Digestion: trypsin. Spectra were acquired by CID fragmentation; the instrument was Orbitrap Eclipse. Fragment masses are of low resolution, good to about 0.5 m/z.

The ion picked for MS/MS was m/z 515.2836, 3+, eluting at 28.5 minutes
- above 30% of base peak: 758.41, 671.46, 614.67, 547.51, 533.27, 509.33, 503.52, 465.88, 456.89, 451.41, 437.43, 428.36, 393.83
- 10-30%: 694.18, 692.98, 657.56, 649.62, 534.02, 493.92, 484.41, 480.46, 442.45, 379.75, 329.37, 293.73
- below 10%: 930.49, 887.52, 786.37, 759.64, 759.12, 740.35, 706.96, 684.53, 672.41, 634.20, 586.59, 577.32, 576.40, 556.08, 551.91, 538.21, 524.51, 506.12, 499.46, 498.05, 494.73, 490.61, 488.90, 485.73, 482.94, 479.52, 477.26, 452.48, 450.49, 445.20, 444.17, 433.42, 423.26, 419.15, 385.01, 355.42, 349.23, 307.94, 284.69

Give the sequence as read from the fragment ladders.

Precursor m/z 515.2836 at 3+ works out to 1542.829 Da neutral mass.

y ladder from the C-terminus, baseline water + proton = 19.018:
y1 451.41: +432.39 = K(+304.21)
y2 614.67: +163.26 = Y
y3 671.46: +56.79 = G
y4 758.41: +86.95 = S
y5 887.52: +129.11 = E
Remaining mass between the last y ion and MH+: 656.32 = residues not identified by this step

The b ions, taken from the N-terminus, build up from a proton (1.007):
b1 442.45: +441.44 = H with the terminal +304.21
b3 586.59: +144.14 = a gap, perhaps G + S
b4 657.56: +70.97 = A
b5 786.37: +128.81 = E
b7 930.49: +144.12 = a gap, perhaps G + S
The last b ion falls 595.34 short of MH+ minus water, which corresponds to a gap, perhaps K(+304.21) + Y

So far the sequence reads [TMTpro]-H(144.14 Da)AESGYK[TMTpro], with masses in place of the unread parts.

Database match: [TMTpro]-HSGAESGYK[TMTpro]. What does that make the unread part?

144.14 Da is SG, whose residues add up to 144.053.
Calculated mass 1542.829 Da; observed 1542.829 Da.

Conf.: 99%
Ions assigned:
293.73: b3^2
307.94: y2^2
329.37: b4^2
379.75: y4^2
393.83: b5^2
428.36: b6-H2O^2
433.42: y1-H2O
437.43: b6^2
442.45: b1
451.41: y1
452.48: y1+i
456.89: b7-H2O^2
465.88: b7^2
509.33: parent-H2O^3
547.51: b8^2
551.91: y8^2
586.59: b3
614.67: y2
657.56: b4
671.46: y3
672.41: y3+i
758.41: y4
786.37: b5
887.52: y5
930.49: b7